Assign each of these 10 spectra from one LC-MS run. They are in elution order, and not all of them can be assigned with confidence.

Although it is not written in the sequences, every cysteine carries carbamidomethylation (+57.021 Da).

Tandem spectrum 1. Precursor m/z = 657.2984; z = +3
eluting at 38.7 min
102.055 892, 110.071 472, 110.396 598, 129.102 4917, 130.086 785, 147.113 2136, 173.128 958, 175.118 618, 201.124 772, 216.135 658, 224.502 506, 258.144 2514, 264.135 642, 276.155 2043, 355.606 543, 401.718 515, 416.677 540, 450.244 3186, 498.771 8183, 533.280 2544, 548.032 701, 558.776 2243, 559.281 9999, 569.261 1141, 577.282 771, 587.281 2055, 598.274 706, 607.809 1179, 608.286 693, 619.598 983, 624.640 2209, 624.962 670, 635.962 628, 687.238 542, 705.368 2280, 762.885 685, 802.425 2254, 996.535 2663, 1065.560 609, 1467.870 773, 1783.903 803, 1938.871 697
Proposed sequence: LSM(+15.99)EDSKS(+79.97)PPPKATEEK (99%)
Matched peaks:
- y1, 147.113
- y2, 276.155
- y5, 577.282
- y7, 802.425
- y7^2, 401.718
- y8^2, 450.244
- y9, 996.535
- y9^2, 498.771
- b2, 201.124
- y1-H2O, 129.102
- y1-NH3, 130.086
- y2-H2O, 258.144
- y10-H3PO4, 1065.560
- y10-H3PO4^2, 533.280
- y14-H3PO4^2, 762.885
- a2, 173.128
- parent-H3PO4^3, 624.640
- parent-CH4SO^3, 635.962
- int SK, 216.135
- imm(E), 102.055

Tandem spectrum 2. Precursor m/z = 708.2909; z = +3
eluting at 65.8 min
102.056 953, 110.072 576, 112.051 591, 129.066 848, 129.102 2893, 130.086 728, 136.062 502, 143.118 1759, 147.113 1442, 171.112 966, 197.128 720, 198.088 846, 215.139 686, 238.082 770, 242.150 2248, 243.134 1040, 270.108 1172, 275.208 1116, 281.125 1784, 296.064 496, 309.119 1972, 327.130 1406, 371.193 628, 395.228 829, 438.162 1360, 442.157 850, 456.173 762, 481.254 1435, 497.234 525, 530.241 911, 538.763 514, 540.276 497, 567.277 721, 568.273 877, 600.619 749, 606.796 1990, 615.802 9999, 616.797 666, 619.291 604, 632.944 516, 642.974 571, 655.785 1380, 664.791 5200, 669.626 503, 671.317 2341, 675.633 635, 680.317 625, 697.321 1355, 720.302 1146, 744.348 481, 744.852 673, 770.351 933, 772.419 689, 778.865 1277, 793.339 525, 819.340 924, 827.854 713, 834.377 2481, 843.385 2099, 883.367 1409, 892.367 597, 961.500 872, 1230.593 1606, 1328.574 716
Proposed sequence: AGLES(+79.97)GAEPGDGDS(+79.97)DTTKKK (60%) or AGLES(+79.97)GAEPGDGDSDTT(+79.97)KKK (20%) or AGLES(+79.97)GAEPGDGDSDT(+79.97)TKKK (20%)
Matched peaks (best match):
- y1, 147.113
- y2, 275.208
- y9^2, 530.241
- y12, 1328.574
- y12^2, 664.791
- y15^2, 793.339
- b2, 129.066
- b3, 242.150
- b4, 371.193
- y1-H2O, 129.102
- y1-NH3, 130.086
- y7-H3PO4^2, 395.228
- y9-H3PO4, 961.500
- y9-H3PO4^2, 481.254
- y10-H3PO4^2, 538.763
- y11-H3PO4^2, 567.277
- y12-H3PO4, 1230.593
- y12-H3PO4^2, 615.802
- y12-H2O^2, 655.785
- y13-H3PO4^2, 680.317
- y13-H2O^2, 720.302
- y15-H3PO4^2, 744.348
- y16-H3PO4^2, 827.854
- y17-H3PO4^2, 892.367
- b6-H3PO4, 497.234
- b7-H3PO4, 568.273
- b8-H3PO4, 697.321
- parent-H3PO4^3, 675.633
- int GL-CO, 143.118
- int GL, 171.112
- int LE-CO, 215.139
- int LE, 243.134
- int PGD, 270.108
- int S(+79.97)GA, 296.064
- int PGDG, 327.130
- int PGDGD, 442.157
- imm(E), 102.056
- y15-H3PO4^2 isotope, 744.852

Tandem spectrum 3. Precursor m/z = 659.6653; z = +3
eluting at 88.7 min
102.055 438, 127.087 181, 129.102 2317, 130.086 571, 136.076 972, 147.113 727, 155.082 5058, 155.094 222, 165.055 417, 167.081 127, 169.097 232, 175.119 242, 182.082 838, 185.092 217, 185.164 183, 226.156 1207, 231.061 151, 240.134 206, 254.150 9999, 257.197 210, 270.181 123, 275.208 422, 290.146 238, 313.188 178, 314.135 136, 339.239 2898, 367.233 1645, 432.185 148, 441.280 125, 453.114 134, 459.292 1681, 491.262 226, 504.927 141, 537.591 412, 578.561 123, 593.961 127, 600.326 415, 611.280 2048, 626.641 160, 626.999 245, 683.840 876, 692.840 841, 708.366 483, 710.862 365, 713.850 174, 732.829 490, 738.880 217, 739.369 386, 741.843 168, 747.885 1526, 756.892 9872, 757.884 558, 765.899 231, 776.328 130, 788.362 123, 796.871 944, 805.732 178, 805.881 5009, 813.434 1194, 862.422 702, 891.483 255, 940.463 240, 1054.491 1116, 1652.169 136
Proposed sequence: PGVIPSESNGLSRGS(+79.97)PSKK (85%) or PGVIPSESNGLS(+79.97)RGSPSKK (5%) or PGVIPSES(+79.97)NGLSRGSPSKK (5%)
Matched peaks (best match):
- y1, 147.113
- y2, 275.208
- y4, 459.292
- y15^2, 805.881
- y16^2, 862.422
- y18^2, 940.463
- b2, 155.082
- b3, 254.150
- b4, 367.233
- y1-H2O, 129.102
- y1-NH3, 130.086
- y2-H2O, 257.197
- y4-H2O, 441.280
- y12-H3PO4^2, 600.326
- y14-H3PO4^2, 708.366
- y15-H3PO4^2, 756.892
- y15-H2O^2, 796.871
- y16-H3PO4^2, 813.434
- y18-H3PO4^2, 891.483
- b15-H3PO4^2, 710.862
- a2, 127.087
- a3, 226.156
- a4, 339.239
- parent-H3PO4^3, 626.999
- int PS-H2O, 167.081
- int PS, 185.092
- int GVI, 270.181
- int PSK, 313.188
- int PSE, 314.135
- imm(E), 102.055

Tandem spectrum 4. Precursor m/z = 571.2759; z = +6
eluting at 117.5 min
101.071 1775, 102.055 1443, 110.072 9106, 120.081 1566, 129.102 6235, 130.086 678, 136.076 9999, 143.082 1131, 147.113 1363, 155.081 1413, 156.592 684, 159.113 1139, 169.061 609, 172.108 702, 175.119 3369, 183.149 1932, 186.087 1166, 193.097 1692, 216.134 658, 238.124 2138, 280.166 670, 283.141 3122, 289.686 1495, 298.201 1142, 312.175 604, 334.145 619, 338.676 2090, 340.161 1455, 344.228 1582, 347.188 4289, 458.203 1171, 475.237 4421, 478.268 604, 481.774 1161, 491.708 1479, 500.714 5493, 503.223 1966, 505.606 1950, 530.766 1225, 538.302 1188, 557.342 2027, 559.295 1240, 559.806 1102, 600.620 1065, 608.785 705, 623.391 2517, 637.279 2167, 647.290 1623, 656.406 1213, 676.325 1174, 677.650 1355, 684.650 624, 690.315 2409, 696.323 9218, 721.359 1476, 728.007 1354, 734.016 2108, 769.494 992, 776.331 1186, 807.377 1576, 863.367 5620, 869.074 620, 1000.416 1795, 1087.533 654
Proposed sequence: KSKS(+79.97)PIPGQGYLGTERPSSVSSVHSEGDYHR (98%)
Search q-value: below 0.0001
Matched peaks:
- y1, 175.119
- y2, 312.175
- y2^2, 156.592
- y3, 475.237
- y3^2, 238.124
- y5, 647.290
- y6, 776.331
- y7, 863.367
- y8, 1000.416
- y8^2, 500.714
- y8^3, 334.145
- y11^2, 637.279
- y16^3, 600.620
- y19^3, 696.323
- y20^3, 734.016
- y22^3, 807.377
- y24^3, 869.074
- b2, 216.134
- b3, 344.228
- b6, 721.359
- b10^2, 530.766
- y8-H2O^2, 491.708
- b6-H3PO4, 623.391
- b10-H3PO4^2, 481.774
- int PG, 155.081
- int GQ, 186.087
- int PGQ, 283.141
- int PGQG, 340.161
- int PGQGY, 503.223
- imm(Q), 101.071
- imm(E), 102.055
- imm(H), 110.072
- imm(Y), 136.076

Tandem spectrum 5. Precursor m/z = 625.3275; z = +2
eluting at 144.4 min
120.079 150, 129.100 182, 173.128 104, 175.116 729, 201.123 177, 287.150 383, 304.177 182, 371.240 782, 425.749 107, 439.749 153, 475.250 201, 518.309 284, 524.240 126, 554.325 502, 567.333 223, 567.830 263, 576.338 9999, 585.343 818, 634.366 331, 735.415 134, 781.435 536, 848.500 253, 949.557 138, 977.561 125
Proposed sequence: FRLTPPS(+79.97)PVR (99%)
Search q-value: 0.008
Matched peaks:
- y1, 175.116
- y3, 371.240
- b2, 304.177
- b4, 518.309
- y6-H3PO4, 634.366
- y7-H3PO4, 735.415
- y8-H3PO4, 848.500
- b2-NH3, 287.150
- b7-H3PO4, 781.435
- b8-H3PO4^2, 439.749
- b9-H3PO4, 977.561
- parent-H3PO4^2, 576.338
- imm(F), 120.079

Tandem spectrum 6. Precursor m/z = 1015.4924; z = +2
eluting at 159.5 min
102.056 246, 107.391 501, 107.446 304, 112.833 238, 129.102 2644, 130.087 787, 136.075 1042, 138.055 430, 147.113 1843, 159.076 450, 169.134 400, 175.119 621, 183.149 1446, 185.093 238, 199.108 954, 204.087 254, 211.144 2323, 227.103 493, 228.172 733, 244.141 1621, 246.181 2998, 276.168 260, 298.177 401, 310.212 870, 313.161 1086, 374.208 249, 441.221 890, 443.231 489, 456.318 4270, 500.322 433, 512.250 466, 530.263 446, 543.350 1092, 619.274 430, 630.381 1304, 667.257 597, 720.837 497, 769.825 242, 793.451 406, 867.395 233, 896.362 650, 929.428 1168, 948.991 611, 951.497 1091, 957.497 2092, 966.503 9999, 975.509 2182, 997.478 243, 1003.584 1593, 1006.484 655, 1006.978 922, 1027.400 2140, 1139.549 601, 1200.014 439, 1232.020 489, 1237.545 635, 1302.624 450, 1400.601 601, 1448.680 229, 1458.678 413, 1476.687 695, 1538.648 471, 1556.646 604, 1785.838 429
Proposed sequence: RSS(+79.97)QGATQMPLYSSPIVK (80%) or RS(+79.97)SQGATQMPLYSSPIVK (15%)
Matched peaks (best match):
- y1, 147.113
- y2, 246.181
- y4, 456.318
- y5, 543.350
- y6, 630.381
- y7, 793.451
- y9, 1003.584
- b2, 244.141
- b6, 667.257
- b8, 896.362
- b9, 1027.400
- b11, 1237.545
- b11^2, 619.274
- b12, 1400.601
- y1-H2O, 129.102
- y1-NH3, 130.087
- y2-H2O, 228.172
- b3-H3PO4, 313.161
- b4-H3PO4, 441.221
- b9-H3PO4, 929.428
- b12-H3PO4, 1302.624
- b14-H3PO4, 1476.687
- b14-H2O, 1556.646
- parent-H3PO4^2, 966.503
- parent-H2O^2, 1006.484
- parent-NH3^2, 1006.978
- int PL-CO, 183.149
- int SP, 185.093
- int PL, 211.144
- int SPI, 298.177
- int PIV, 310.212
- int PLY, 374.208
- imm(Y), 136.075

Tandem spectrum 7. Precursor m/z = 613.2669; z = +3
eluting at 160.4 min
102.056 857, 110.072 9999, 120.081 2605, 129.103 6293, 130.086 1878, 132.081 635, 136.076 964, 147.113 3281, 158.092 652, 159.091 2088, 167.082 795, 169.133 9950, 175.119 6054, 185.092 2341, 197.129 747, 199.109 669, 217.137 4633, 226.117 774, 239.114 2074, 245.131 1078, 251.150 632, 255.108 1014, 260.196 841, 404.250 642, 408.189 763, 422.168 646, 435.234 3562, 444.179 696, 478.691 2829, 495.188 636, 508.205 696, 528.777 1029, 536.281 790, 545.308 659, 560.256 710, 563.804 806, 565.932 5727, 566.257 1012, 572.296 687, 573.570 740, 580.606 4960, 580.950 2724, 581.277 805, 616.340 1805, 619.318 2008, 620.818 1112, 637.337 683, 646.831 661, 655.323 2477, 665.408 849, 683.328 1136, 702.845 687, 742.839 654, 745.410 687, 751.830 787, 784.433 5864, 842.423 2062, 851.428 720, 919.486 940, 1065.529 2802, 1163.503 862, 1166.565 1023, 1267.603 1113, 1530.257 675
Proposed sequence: AALHTT(+79.97)PDS(+79.97)PAAQLER (65%) or AALHT(+79.97)TPDS(+79.97)PAAQLER (25%)
Matched peaks (best match):
- y1, 175.119
- y4, 545.308
- y5, 616.340
- y7, 784.433
- y10, 1163.503
- b8^2, 444.179
- y1-NH3, 158.092
- y10-H3PO4, 1065.529
- y13-H3PO4^2, 742.839
- b9-H3PO4^2, 478.691
- parent-H3PO4^3, 580.606
- imm(E), 102.056
- imm(H), 110.072

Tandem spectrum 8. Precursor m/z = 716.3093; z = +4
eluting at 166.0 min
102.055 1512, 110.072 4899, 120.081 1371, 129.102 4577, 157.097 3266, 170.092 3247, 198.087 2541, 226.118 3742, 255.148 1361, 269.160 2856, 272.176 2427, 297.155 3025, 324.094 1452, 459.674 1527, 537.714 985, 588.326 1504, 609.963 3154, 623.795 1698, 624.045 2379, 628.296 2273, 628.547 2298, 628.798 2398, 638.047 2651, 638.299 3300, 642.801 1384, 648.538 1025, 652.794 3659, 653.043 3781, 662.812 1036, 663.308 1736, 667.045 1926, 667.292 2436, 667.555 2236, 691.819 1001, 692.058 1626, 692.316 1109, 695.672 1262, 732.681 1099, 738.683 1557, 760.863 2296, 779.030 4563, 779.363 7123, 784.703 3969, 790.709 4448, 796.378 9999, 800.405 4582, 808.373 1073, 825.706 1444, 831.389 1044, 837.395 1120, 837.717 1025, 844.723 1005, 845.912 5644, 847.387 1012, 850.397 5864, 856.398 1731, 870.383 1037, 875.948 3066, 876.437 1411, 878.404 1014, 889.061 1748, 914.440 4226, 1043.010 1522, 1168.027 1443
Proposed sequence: VGS(+79.97)AS(+79.97)SEGSIHVAMGNFRDPDRMPGK (40%) or VGS(+79.97)ASS(+79.97)EGSIHVAMGNFRDPDRMPGK (40%)
Matched peaks (best match):
- y5, 588.326
- y7, 800.405
- y13^2, 760.863
- y14^2, 796.378
- y15^2, 845.912
- y16^2, 914.440
- y16^3, 609.963
- y19^2, 1043.010
- y19^3, 695.672
- y20^3, 738.683
- b2, 157.097
- b3, 324.094
- y15-NH3^2, 837.395
- b3-H3PO4, 226.118
- b4-H3PO4, 297.155
- b11-H3PO4^2, 537.714
- a2, 129.102
- parent-H3PO4^4, 691.819
- imm(E), 102.055
- imm(H), 110.072
- imm(F), 120.081

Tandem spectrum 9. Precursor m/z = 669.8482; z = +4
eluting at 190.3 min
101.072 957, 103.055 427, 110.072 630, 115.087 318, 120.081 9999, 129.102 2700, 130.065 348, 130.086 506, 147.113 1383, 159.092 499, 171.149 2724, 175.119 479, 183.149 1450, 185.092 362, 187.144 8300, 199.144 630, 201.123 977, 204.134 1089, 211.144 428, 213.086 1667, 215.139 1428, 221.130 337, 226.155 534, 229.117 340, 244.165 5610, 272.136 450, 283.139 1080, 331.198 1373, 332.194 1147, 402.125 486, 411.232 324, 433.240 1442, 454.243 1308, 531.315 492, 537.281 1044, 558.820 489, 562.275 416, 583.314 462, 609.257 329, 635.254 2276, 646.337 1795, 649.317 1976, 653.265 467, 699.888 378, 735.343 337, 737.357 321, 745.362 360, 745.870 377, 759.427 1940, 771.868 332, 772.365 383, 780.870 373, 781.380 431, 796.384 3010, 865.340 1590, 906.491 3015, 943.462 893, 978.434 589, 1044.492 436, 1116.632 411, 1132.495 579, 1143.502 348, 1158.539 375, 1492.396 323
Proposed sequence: RDS(+79.97)ITPDIATKPGQPLFLDSISPK (95%)
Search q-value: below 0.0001
Matched peaks:
- y1, 147.113
- y2, 244.165
- y3, 331.198
- y5, 531.315
- y6, 646.337
- y7, 759.427
- y8, 906.491
- y10, 1116.632
- y10^2, 558.820
- y13^2, 699.888
- b2, 272.136
- b5, 653.265
- b7, 865.340
- b8, 978.434
- b14^2, 780.870
- y1-H2O, 129.102
- y1-NH3, 130.086
- y2-H2O, 226.155
- b4-H3PO4, 454.243
- b5-H2O, 635.254
- b10-H2O, 1132.495
- b14-H2O^2, 771.868
- b14-NH3^2, 772.365
- int PL-CO, 183.149
- int SP, 185.092
- int IT-CO, 187.144
- int SI, 201.123
- int PL, 211.144
- int PD, 213.086
- int IT, 215.139
- int DI, 229.117
- int PGQ, 283.139
- int KPGQ, 411.232
- imm(Q), 101.072
- imm(F), 120.081

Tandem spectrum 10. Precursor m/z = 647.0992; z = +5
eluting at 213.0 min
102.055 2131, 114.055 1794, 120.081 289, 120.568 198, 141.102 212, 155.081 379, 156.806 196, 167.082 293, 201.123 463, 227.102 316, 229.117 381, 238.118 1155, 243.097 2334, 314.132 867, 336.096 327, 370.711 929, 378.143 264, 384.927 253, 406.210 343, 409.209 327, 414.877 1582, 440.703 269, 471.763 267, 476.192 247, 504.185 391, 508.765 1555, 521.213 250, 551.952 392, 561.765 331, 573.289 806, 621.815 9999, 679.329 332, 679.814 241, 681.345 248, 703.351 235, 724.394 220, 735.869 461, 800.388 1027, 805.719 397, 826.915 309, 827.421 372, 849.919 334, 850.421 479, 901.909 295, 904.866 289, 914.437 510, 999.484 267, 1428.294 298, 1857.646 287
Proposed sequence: (+42.01)-AEAPAS(+79.97)PAPLS(+79.97)PLEVELDPEFEPQSRPR (90%)
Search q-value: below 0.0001
Matched peaks:
- y6^2, 370.711
- y8^2, 508.765
- y9^2, 573.289
- y10^2, 621.815
- y10^3, 414.877
- y11^2, 679.329
- y12^2, 735.869
- y13^2, 800.388
- y14^2, 849.919
- y15^2, 914.437
- y20^3, 805.719
- b1, 114.055
- b2, 243.097
- b3, 314.132
- y8-NH3, 999.484
- int EV-CO, 201.123
- int PE, 227.102
- int EV, 229.117
- int PAS(+79.97), 336.096
- int PLS(+79.97), 378.143
- int PAS(+79.97)PA, 504.185
- imm(E), 102.055
- imm(F), 120.081
- y14^2 isotope, 850.421

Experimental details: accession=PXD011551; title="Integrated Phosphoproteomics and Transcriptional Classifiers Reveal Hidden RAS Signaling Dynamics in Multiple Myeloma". Sample organism: Homo sapiens. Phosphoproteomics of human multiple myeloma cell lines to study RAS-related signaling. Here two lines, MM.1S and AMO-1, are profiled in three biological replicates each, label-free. The sample: health: multiple myeloma; strain: MM.1S; extract: phosphopeptide enrichment (Fe3+-IMAC). The protease used was trypsin. Instrument: Q Exactive Plus, HCD.